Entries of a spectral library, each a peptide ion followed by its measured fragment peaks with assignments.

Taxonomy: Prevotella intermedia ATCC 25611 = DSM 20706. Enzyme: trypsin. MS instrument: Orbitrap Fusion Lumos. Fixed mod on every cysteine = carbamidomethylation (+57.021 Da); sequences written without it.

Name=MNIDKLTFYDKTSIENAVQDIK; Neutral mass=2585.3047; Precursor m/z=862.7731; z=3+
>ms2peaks
246.090 = 100.0 [b2]
129.102 = 74.3 [y1-H2O]
1116.587 = 52.1 [y10]
260.197 = 51.4 [y2]
916.472 = 44.0 [y8]
1217.636 = 43.9 [y11]
215.085 = 33.8
147.113 = 31.1 [y1]
503.282 = 28.4 [y4]
787.430 = 28.1 [y7]
244.129 = 24.3 [int DK]
715.380 = 23.6 [b6]
1029.555 = 22.2 [y9]
602.351 = 20.5 [y5]
375.224 = 19.9 [y3]
474.202 = 19.8 [b4]
226.118 = 19.3
993.507 = 17.3
359.174 = 17.0 [b3]
673.383 = 16.9 [y6]
343.161 = 16.0 [int NID]
130.086 = 15.8 [y1-NH3]
818.477 = 14.9
1241.586 = 14.9 [b10]
816.428 = 14.5 [b7]
697.369 = 14.4 [b6-H2O]
136.075 = 14.0 [imm Y]
201.069 = 13.8
963.496 = 13.8 [b8]
993.006 = 12.8
486.256 = 12.7 [y4-NH3]
229.064 = 12.3 [b2-NH3]
1114.573 = 12.0 [y19(2+)]
244.093 = 11.7 [int EN]
936.472 = 10.7 [y16(2+)]
844.491 = 10.3
768.391 = 10.1
414.198 = 9.9 [int ENAV]
200.139 = 9.6
1126.560 = 9.5 [b9]
Confidence in the match: 99%

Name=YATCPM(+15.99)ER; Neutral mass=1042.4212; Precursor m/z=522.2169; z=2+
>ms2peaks
136.075 = 100.0 [imm Y]
548.250 = 91.8 [y4]
207.112 = 77.1 [a2]
809.328 = 65.8 [y6]
745.329 = 51.6 [y6-CH4SO]
235.107 = 45.2 [b2]
484.251 = 38.5 [y4-CH4SO]
708.280 = 29.4 [y5]
880.366 = 20.5 [y7]
262.085 = 17.5 [int TC]
431.681 = 17.5 [y7-H2O(2+)]
119.081 = 17.1
644.282 = 15.9 [y5-CH4SO]
816.368 = 14.4 [y7-CH4SO]
354.644 = 12.9 [y5(2+)]
175.118 = 11.8 [y1]
274.629 = 9.6 [y4(2+)]
129.102 = 8.9
336.155 = 7.8 [b3]
234.090 = 7.3 [int TC-CO]
133.043 = 7.3 [imm C(cam)]
318.145 = 6.8 [b3-H2O]
244.075 = 6.6 [int TC-H2O]
335.172 = 6.0
147.112 = 5.8
461.247 = 5.6
315.112 = 5.4
227.048 = 5.3
374.640 = 5.2
513.214 = 5.0 [p-H2O(2+)]
84.080 = 4.9
396.162 = 4.9 [y6-H2O(2+)]
640.305 = 4.8
450.714 = 4.6
514.245 = 4.5
514.283 = 4.3
399.680 = 4.3
550.249 = 4.2
84.044 = 4.2 [imm E-H2O]
304.161 = 4.1 [y2]
Confidence in the match: 99%